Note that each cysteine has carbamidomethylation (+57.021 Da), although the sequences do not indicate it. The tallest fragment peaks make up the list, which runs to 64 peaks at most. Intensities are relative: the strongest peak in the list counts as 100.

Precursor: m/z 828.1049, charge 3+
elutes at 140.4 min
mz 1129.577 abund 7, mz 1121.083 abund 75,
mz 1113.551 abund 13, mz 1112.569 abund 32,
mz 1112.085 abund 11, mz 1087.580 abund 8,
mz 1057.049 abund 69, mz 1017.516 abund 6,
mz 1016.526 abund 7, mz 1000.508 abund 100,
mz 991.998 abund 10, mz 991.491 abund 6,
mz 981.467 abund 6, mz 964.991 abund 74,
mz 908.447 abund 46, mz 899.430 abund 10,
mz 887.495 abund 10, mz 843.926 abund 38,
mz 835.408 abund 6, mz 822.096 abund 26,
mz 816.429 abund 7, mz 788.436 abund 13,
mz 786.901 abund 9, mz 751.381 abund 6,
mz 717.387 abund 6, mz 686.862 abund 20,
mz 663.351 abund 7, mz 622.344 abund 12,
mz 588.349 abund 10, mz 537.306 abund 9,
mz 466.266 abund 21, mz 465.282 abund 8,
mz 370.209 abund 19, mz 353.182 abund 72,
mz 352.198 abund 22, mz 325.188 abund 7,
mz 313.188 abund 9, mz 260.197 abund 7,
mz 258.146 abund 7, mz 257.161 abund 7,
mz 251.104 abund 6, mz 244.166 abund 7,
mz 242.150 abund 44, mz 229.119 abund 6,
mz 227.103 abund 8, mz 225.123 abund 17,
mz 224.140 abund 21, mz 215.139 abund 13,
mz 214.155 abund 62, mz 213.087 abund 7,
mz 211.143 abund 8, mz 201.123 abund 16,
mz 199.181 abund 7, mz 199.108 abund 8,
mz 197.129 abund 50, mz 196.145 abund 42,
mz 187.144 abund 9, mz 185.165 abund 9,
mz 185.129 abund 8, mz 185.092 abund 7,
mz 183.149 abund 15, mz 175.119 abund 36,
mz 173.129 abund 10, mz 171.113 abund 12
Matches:
  QIQLALENAEERAEVAENSLVR, secure, 99%
PTMs: none
Formula: C104H176N32O38
Theoretical neutral mass: 2481.2823 Da
Mass error: +4.2 ppm
Backbone bonds with an ion: 17 of 21
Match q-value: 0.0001
Protein: Myosin-1 (myo-1, P02567)
Protein's organism: Caenorhabditis elegans
Measured neutral mass: 2481.293 Da
Identified fragments:
mz 1129.577 abund 7 n/a, mz 1121.083 abund 75 y20²⁺,
mz 1113.551 abund 13 n/a, mz 1112.569 abund 32 y20-NH3²⁺,
mz 1112.085 abund 11 y20-H2O²⁺, mz 1087.580 abund 8 y10,
mz 1057.049 abund 69 y19²⁺, mz 1017.516 abund 6 n/a,
mz 1016.526 abund 7 y9, mz 1000.508 abund 100 y18²⁺,
mz 991.998 abund 10 y18-NH3²⁺, mz 991.491 abund 6 y18-H2O²⁺,
mz 981.467 abund 6 n/a, mz 964.991 abund 74 y17²⁺,
mz 908.447 abund 46 y16²⁺, mz 899.430 abund 10 y16-H2O²⁺,
mz 887.495 abund 10 y8, mz 843.926 abund 38 y15²⁺,
mz 835.408 abund 6 y15-NH3²⁺, mz 822.096 abund 26 precursor-H2O³⁺,
mz 816.429 abund 7 n/a, mz 788.436 abund 13 y7,
mz 786.901 abund 9 y14²⁺, mz 751.381 abund 6 y13²⁺,
mz 717.387 abund 6 y6, mz 686.862 abund 20 y12²⁺,
mz 663.351 abund 7 n/a, mz 622.344 abund 12 y11²⁺,
mz 588.349 abund 10 y5, mz 537.306 abund 9 b5-NH3,
mz 466.266 abund 21 b4-NH3, mz 465.282 abund 8 b4-H2O,
mz 370.209 abund 19 b3, mz 353.182 abund 72 b3-NH3,
mz 352.198 abund 22 b3-H2O, mz 325.188 abund 7 n/a,
mz 313.188 abund 9 internal QLA, mz 260.197 abund 7 n/a,
mz 258.146 abund 7 n/a, mz 257.161 abund 7 y2-NH3,
mz 251.104 abund 6 n/a, mz 244.166 abund 7 n/a,
mz 242.150 abund 44 b2, mz 229.119 abund 6 internal EV,
mz 227.103 abund 8 n/a, mz 225.123 abund 17 b2-NH3,
mz 224.140 abund 21 b2-H2O, mz 215.139 abund 13 n/a,
mz 214.155 abund 62 a2, mz 213.087 abund 7 n/a,
mz 211.143 abund 8 n/a, mz 201.123 abund 16 internal SL,
mz 199.181 abund 7 n/a, mz 199.108 abund 8 n/a,
mz 197.129 abund 50 n/a, mz 196.145 abund 42 n/a,
mz 187.144 abund 9 n/a, mz 185.165 abund 9 n/a,
mz 185.129 abund 8 internal LA, mz 185.092 abund 7 n/a,
mz 183.149 abund 15 n/a, mz 175.119 abund 36 y1,
mz 173.129 abund 10 internal SL-CO, mz 171.113 abund 12 internal VA

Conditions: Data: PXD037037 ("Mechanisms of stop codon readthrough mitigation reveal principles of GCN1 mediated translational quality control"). The study's record names Caenorhabditis elegans and Homo sapiens. Peptides were generated by digestion with trypsin. Instrument used: Q Exactive HF. Fragmentation used: HCD.